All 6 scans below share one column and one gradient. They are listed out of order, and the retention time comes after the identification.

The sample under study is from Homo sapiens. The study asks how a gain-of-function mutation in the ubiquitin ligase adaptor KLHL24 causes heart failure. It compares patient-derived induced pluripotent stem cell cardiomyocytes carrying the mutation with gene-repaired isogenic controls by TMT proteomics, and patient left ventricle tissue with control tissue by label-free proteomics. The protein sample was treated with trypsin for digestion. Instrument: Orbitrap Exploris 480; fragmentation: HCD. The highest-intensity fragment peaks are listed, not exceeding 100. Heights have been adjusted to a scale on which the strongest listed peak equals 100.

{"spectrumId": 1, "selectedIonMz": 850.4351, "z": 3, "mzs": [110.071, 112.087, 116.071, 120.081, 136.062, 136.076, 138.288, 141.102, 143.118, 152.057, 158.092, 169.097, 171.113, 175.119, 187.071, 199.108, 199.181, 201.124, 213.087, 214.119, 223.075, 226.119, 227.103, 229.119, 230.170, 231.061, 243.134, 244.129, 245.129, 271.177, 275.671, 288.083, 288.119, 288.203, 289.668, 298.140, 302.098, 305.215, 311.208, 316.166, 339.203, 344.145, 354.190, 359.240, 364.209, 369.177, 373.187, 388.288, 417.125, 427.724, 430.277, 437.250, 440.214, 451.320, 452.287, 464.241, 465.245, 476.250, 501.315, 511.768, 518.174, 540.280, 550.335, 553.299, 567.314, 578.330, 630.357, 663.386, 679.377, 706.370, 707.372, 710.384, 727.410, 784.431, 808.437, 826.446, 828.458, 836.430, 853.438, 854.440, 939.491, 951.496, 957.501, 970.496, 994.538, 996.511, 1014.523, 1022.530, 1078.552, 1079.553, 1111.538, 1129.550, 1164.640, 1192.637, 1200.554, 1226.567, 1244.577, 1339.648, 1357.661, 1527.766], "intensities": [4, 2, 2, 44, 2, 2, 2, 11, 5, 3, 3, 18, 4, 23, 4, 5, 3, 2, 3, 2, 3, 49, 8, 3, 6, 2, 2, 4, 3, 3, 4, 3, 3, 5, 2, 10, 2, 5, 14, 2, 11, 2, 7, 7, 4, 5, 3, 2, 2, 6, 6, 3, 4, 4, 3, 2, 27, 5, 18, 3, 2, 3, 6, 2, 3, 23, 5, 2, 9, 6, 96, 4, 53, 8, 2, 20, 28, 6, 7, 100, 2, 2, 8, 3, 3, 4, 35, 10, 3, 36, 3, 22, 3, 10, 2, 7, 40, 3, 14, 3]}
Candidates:
- [TMTpro]-C[Carbamidomethyl]IEFPAGLIDDGETPEAAALR | 99%
Peak assignments: 175.119: y(1), 288.203: y(2), 359.240: y(3), 430.277: y(4), 501.315: y(5), 630.357: y(6), 727.410: y(7), 364.209: y(7)^2, 828.458: y(8), 957.501: y(9), 1014.523: y(10), 1129.550: y(11), 1244.577: y(12), 1357.661: y(13), 1527.766: y(15), 465.245: b(1), 578.330: b(2), 707.372: b(3), 854.440: b(4), 951.496: b(5), 1022.530: b(6), 1079.553: b(7), 1192.637: b(8), 158.092: y(1)-NH3, 271.177: y(2)-NH3, 710.384: y(7)-NH3, 939.491: y(9)-H2O, 996.511: y(10)-H2O, 1111.538: y(11)-H2O, 1226.567: y(12)-H2O, 1339.648: y(13)-H2O, 836.430: b(4)-H2O, 437.250: a(1), 550.335: a(2), 679.377: a(3), 826.446: a(4), 994.538: a(6), 1164.640: a(8), 141.102: internal-PA-CO, 143.118: internal-GL-CO, 169.097: internal-PA, 171.113: internal-GL, 187.071: internal-GE, 199.108: internal-TP, 201.124: internal-ID-CO, 214.119: internal-AAA, 226.119: internal-PAG, 227.103: internal-PE, 229.119: internal-ID, 231.061: internal-DD, 243.134: internal-IE, 245.129: internal-FP, 288.083: internal-DDG, 288.119: internal-GET, 298.140: internal-PEA, 302.098: internal-DGE, 316.166: internal-FPA, 339.203: internal-PAGL, 344.145: internal-IDD, 369.177: internal-PEAA, 373.187: internal-FPAG, 417.125: internal-DDGE, 440.214: internal-PEAAA, 452.287: internal-PAGLI, 553.299: internal-PEAAAL, 567.314: internal-PAGLID, 112.087: imm(R-NH3), 120.081: imm(F), 305.215: whole tag
Elution time: 121.4 minutes

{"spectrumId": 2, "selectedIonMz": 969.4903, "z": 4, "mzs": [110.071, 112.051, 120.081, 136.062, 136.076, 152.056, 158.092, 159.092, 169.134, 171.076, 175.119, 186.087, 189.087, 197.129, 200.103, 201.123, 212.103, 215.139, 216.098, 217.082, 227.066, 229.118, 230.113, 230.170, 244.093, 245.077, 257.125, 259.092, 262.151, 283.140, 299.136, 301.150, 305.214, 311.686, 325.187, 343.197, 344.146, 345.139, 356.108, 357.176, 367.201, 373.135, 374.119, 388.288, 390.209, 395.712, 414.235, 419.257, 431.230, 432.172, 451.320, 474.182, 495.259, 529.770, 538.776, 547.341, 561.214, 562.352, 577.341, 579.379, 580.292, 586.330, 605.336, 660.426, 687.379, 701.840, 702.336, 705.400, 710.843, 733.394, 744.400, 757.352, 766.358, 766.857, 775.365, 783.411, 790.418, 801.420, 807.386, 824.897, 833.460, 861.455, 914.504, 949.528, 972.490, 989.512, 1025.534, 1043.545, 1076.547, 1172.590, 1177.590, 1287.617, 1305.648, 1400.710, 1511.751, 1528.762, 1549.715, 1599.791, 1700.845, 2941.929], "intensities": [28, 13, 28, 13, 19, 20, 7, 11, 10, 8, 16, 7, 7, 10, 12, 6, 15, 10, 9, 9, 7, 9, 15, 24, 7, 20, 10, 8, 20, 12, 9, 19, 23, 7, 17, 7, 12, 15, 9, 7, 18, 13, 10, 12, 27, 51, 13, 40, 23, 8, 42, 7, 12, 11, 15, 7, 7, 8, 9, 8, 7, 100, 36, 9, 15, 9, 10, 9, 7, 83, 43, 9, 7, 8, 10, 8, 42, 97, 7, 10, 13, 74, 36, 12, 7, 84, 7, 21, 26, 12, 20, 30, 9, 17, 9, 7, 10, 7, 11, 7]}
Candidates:
- [TMTpro]-NWQGAQSTQDEVAASAILTAQLDEELGGTPVQSR | 99%
Peak assignments: 175.119: y(1), 262.151: y(2), 390.209: y(3), 586.330: y(5), 687.379: y(6), 744.400: y(7), 801.420: y(8), 914.504: y(9), 1043.545: y(10), 1172.590: y(11), 1287.617: y(12), 1400.710: y(13), 1528.762: y(14), 1599.791: y(15), 1700.845: y(16), 419.257: b(1), 605.336: b(2), 733.394: b(3), 790.418: b(4), 861.455: b(5), 989.512: b(6), 1076.547: b(7), 1177.590: b(8), 1305.648: b(9), 1549.715: b(11), 158.092: y(1)-NH3, 783.411: y(8)-H2O, 1025.534: y(10)-H2O, 972.490: b(6)-NH3, 577.341: a(2), 705.400: a(3), 833.460: a(5), 169.134: internal-PV-CO, 171.076: internal-ST-H2O, 186.087: internal-QG, 189.087: internal-ST, 197.129: internal-PV, 200.103: internal-AQ, 201.123: internal-EV-CO, 212.103: internal-TQ-H2O, 215.139: internal-LT, 216.098: internal-QS, 217.082: internal-DE-CO, 227.066: internal-DE-H2O, 229.118: internal-EV, 230.113: internal-TQ, 244.093: internal-QD, 245.077: internal-DE, 257.125: internal-QGA, 259.092: internal-EE, 283.140: internal-TAQ-H2O, 301.150: internal-TAQ, 325.187: internal-PVQ, 343.197: internal-ASAI, 344.146: internal-DEV, 345.139: internal-TQD, 356.108: internal-DEE-H2O, 357.176: internal-QLD, 373.135: internal-QDE, 374.119: internal-DEE, 414.235: internal-LTAQ, 432.172: internal-STQD, 474.182: internal-TQDE, 159.092: imm(W), 305.214: whole tag
Elution time: 129.3 minutes

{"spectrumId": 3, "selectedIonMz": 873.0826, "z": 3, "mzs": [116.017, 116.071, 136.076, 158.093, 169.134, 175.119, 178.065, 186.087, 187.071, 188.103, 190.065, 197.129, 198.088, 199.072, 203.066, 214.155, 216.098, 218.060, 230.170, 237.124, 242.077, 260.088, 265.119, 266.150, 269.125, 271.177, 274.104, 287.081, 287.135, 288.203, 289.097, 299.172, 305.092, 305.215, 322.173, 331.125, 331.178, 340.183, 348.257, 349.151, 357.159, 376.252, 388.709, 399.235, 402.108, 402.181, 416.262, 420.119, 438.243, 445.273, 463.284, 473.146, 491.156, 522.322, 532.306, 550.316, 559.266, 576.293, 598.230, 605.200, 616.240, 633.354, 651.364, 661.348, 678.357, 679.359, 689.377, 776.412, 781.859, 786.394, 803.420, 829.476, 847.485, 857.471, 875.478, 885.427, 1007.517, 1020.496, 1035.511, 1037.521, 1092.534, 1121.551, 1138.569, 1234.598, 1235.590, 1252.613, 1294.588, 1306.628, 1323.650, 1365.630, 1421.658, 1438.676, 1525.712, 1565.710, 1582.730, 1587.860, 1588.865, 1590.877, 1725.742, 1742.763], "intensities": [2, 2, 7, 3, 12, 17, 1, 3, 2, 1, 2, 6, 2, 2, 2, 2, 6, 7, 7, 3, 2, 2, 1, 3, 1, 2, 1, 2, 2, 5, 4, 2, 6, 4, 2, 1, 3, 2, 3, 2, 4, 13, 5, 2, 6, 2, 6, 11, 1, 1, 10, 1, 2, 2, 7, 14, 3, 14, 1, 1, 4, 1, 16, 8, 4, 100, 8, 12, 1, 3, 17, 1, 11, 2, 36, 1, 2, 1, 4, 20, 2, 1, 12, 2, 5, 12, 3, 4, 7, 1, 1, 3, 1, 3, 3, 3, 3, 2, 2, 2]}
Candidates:
- [TMTpro]-ASSEPVC[Carbamidomethyl]GSDANTYANLC[Carbamidomethyl]QLR | 99%
Peak assignments: 175.119: y(1), 288.203: y(2), 416.262: y(3), 576.293: y(4), 689.377: y(5), 803.420: y(6), 1037.521: y(8), 1138.569: y(9), 1252.613: y(10), 1323.650: y(11), 1438.676: y(12), 1525.712: y(13), 1582.730: y(14), 1742.763: y(15), 376.252: b(1), 463.284: b(2), 550.316: b(3), 679.359: b(4), 776.412: b(5), 875.478: b(6), 1035.511: b(7), 1092.534: b(8), 1294.588: b(10), 1365.630: b(11), 158.093: y(1)-NH3, 271.177: y(2)-NH3, 399.235: y(3)-NH3, 559.266: y(4)-NH3, 786.394: y(6)-NH3, 1020.496: y(8)-NH3, 1121.551: y(9)-NH3, 1234.598: y(10)-H2O, 1235.590: y(10)-NH3, 1306.628: y(11)-NH3, 1421.658: y(12)-NH3, 1565.710: y(14)-NH3, 445.273: b(2)-H2O, 532.306: b(3)-H2O, 661.348: b(4)-H2O, 857.471: b(6)-H2O, 348.257: a(1), 522.322: a(3), 651.364: a(4), 847.485: a(6), 1007.517: a(7), 169.134: internal-PV-CO, 186.087: internal-AN, 187.071: internal-DA, 188.103: internal-NT-CO, 190.065: internal-C[Carbamidomethyl]G-CO, 197.129: internal-PV, 198.088: internal-NT-H2O, 203.066: internal-SD, 216.098: internal-NT, 218.060: internal-C[Carbamidomethyl]G, 237.124: internal-TY-CO, 242.077: internal-GSD-H2O, 260.088: internal-GSD, 265.119: internal-TY, 269.125: internal-ANT-H2O, 274.104: internal-SDA, 287.081: internal-C[Carbamidomethyl]GS-H2O, 287.135: internal-ANT, 289.097: internal-C[Carbamidomethyl]Q, 299.172: internal-ANL, 305.092: internal-C[Carbamidomethyl]GS, 331.125: internal-GSDA, 349.151: internal-YAN, 357.159: internal-PVC[Carbamidomethyl], 402.181: internal-LC[Carbamidomethyl]Q, 420.119: internal-C[Carbamidomethyl]GSD, 616.240: internal-PVC[Carbamidomethyl]GSD, 136.076: imm(Y), 305.215: whole tag
Elution time: 86.2 minutes

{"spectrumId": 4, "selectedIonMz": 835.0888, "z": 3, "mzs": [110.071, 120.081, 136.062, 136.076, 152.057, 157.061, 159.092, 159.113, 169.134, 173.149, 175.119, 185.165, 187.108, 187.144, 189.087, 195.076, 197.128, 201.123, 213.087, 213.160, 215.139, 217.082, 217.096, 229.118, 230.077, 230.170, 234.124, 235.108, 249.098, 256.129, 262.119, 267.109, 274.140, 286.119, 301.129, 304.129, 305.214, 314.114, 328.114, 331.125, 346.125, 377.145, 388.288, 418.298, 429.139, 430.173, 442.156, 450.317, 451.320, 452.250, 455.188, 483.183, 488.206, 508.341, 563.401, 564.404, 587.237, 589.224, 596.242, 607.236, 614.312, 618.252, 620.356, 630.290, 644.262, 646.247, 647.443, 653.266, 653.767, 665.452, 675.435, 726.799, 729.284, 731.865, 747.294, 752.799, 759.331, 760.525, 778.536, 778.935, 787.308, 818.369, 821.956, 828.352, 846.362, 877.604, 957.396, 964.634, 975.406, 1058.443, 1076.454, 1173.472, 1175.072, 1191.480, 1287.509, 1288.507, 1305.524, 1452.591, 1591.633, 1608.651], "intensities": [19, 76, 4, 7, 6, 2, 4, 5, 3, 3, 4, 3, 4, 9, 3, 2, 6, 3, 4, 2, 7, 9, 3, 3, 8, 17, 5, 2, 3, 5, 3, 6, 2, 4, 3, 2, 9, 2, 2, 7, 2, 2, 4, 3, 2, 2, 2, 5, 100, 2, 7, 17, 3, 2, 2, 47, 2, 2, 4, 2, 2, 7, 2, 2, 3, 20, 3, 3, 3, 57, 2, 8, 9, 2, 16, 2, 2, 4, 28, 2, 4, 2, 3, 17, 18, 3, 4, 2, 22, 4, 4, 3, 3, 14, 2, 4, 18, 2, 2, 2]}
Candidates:
- TDEHYTVETDNFSSVLTIK[TMTpro] | 99%
Peak assignments: 451.320: y(1), 564.404: y(2), 665.452: y(3), 778.536: y(4), 877.604: y(5), 964.634: y(6), 217.082: b(2), 346.125: b(3), 483.183: b(4), 646.247: b(5), 747.294: b(6), 846.362: b(7), 975.406: b(8), 488.206: b(8)^2, 1076.454: b(9), 1191.480: b(10), 596.242: b(10)^2, 1305.524: b(11), 653.266: b(11)^2, 1452.591: b(12), 726.799: b(12)^2, 647.443: y(3)-H2O, 760.525: y(4)-H2O, 328.114: b(3)-H2O, 729.284: b(6)-H2O, 828.352: b(7)-H2O, 957.396: b(8)-H2O, 1058.443: b(9)-H2O, 1173.472: b(10)-H2O, 587.237: b(10)-H2O^2, 1287.509: b(11)-H2O, 1288.507: b(11)-NH3, 644.262: b(11)-H2O^2, 1608.651: b(14)-H2O, 189.087: a(2), 455.188: a(4), 618.252: a(5), 818.369: a(7), 159.113: internal-SV-CO, 185.165: internal-VL-CO, 187.108: internal-SV, 187.144: internal-LT-CO, 197.128: internal-LT-H2O, 201.123: internal-TV, 213.160: internal-VL, 215.139: internal-LT, 217.096: internal-FS-H2O, 229.118: internal-VE, 230.077: internal-DN, 234.124: internal-NF-CO, 235.108: internal-FS, 249.098: internal-EH-H2O, 256.129: internal-SSV-H2O, 262.119: internal-NF, 267.109: internal-EH, 274.140: internal-SSV, 301.129: internal-HY, 331.125: internal-TDN, 377.145: internal-DNF, 430.173: internal-EHY, 110.071: imm(H), 120.081: imm(F), 136.076: imm(Y), 305.214: whole tag, 653.767: b(11)^2 iso1
Elution time: 102.8 minutes

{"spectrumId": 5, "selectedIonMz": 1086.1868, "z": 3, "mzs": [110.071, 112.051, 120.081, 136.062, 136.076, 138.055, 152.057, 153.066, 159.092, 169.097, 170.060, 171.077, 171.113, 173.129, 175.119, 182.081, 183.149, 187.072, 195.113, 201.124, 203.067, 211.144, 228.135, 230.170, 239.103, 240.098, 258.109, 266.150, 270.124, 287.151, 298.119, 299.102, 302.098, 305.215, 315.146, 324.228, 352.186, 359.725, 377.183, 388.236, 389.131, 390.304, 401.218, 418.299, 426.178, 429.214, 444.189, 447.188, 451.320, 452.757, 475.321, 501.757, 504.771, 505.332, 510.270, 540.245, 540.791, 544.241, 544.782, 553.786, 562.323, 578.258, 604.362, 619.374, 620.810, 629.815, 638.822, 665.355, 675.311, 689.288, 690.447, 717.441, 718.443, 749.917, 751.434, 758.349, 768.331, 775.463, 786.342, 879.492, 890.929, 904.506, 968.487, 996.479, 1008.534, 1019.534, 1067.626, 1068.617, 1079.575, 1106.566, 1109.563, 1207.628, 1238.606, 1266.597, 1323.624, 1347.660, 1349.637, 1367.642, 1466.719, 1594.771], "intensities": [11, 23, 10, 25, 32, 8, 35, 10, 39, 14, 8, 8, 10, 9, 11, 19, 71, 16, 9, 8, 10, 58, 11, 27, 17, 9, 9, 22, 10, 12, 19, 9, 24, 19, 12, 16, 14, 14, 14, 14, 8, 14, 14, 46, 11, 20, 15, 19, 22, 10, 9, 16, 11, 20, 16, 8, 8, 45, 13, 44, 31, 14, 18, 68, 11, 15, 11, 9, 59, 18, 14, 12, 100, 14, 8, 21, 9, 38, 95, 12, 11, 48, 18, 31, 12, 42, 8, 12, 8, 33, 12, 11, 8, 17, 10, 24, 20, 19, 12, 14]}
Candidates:
- [TMTpro]-ISNVGEDSC[Carbamidomethyl]TVQWEPPAYDGGQPILGY | 99%
Peak assignments: 182.081: y(1), 239.103: y(2), 352.186: y(3), 562.323: y(5), 1347.660: y(13), 418.299: b(1), 505.332: b(2), 619.374: b(3), 718.443: b(4), 775.463: b(5), 904.506: b(6), 1019.534: b(7), 1106.566: b(8), 1266.597: b(9), 1367.642: b(10), 1466.719: b(11), 1594.771: b(12), 1349.637: b(10)-H2O, 390.304: a(1), 690.447: a(4), 1238.606: a(9), 266.150: internal-PPA, 302.098: internal-GED, 324.228: internal-PIL, 389.131: internal-GEDS, 426.178: internal-QWE-H2O, 429.214: internal-PPAY, 444.189: internal-QWE, 447.188: internal-PAYD, 544.241: internal-PPAYD, 136.076: imm(Y), 159.092: imm(W), 305.215: whole tag
Elution time: 125.0 minutes

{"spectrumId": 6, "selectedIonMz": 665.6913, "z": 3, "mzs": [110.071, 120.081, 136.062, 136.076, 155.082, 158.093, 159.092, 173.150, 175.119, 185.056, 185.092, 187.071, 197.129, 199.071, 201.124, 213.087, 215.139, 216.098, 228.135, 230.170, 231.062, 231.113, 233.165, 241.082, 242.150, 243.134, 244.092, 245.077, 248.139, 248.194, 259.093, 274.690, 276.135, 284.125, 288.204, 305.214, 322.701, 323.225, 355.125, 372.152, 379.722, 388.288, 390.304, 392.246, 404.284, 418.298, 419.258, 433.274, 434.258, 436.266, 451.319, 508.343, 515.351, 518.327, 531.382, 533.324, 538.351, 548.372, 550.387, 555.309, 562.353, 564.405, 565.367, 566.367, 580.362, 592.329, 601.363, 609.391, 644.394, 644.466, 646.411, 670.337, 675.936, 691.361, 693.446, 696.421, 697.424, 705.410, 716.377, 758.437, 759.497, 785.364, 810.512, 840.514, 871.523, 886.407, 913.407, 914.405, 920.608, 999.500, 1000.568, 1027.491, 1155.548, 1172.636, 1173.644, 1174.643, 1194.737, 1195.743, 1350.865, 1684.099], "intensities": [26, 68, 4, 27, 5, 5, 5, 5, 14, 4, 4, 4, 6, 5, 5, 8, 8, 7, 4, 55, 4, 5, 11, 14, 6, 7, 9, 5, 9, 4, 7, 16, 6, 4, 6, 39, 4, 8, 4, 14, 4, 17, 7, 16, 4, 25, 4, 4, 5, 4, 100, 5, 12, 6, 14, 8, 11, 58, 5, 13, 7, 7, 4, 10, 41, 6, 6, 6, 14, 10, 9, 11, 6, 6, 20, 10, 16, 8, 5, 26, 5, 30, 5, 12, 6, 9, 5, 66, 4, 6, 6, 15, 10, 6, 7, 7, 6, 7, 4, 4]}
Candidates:
- [TMTpro]-SYN[Deamidated]DELQFLEK[TMTpro] | 99%
Peak assignments: 451.319: y(1), 580.362: y(2), 693.446: y(3), 840.514: y(4), 392.246: b(1), 555.309: b(2), 670.337: b(3), 785.364: b(4), 914.405: b(5), 1027.491: b(6), 1155.548: b(7), 562.353: y(2)-H2O, 886.407: a(5), 999.500: a(6), 120.081: imm(F), 136.076: imm(Y), 305.214: whole tag
Elution time: 106.4 minutes